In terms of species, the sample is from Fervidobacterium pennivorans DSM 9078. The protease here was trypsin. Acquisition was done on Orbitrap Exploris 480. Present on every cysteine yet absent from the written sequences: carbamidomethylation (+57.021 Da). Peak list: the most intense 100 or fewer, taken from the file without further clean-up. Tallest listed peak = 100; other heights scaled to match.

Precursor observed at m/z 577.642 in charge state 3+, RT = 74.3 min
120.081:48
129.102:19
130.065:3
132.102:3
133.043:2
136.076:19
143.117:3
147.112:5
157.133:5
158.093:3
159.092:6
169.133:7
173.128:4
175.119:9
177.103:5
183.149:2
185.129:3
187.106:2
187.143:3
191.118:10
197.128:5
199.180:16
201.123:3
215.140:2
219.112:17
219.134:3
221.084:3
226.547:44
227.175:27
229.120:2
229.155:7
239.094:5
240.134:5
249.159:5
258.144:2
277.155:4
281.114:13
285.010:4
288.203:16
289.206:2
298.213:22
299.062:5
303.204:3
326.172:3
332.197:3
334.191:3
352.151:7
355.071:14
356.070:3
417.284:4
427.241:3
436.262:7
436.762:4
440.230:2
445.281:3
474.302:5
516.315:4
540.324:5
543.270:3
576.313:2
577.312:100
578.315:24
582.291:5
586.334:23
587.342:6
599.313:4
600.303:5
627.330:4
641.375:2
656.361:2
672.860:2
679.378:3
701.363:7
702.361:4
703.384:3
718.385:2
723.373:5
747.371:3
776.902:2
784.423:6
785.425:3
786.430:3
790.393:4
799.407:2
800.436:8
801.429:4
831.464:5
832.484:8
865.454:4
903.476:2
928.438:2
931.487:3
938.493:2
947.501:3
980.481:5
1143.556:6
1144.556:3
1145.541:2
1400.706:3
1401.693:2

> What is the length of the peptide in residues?
The peptide has 16 residues.

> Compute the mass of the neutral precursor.
1729.904 Da, the result of (m/z minus 1.00728) times 3.

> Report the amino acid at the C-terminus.
Lysine (K)

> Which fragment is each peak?
147.112 y1, 303.204 y3, 586.334 y5, 701.363 y6, 800.436 y7, 947.501 y8, 185.129 b2, 656.361 b6, 784.423 b8, 931.487 b9, 129.102 y1-H2O, 229.155 y2-NH3, 1400.706 y13-H2O, 1401.693 y13-NH3, 157.133 a2, 440.230 internal PWGV, 120.081 immonium F, 159.092 immonium W, 587.342 y5 isotope, 702.361 y6 isotope, 785.425 b8 isotope, 786.430 b8 2nd isotope

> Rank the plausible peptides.
AIKVDEAGFVDPWGVK
Confidence: high, 99%

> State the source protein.
Uncharacterized protein (Ferpe_1343, H9UD27), residues 777 to 792.

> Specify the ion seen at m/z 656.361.
m/z 656.361: b6, the first 6 residues (AIKVDE), charge 1+.

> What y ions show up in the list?
y1, y3, y5, y6, y7 and y8.

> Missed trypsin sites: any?
1 found, after K3.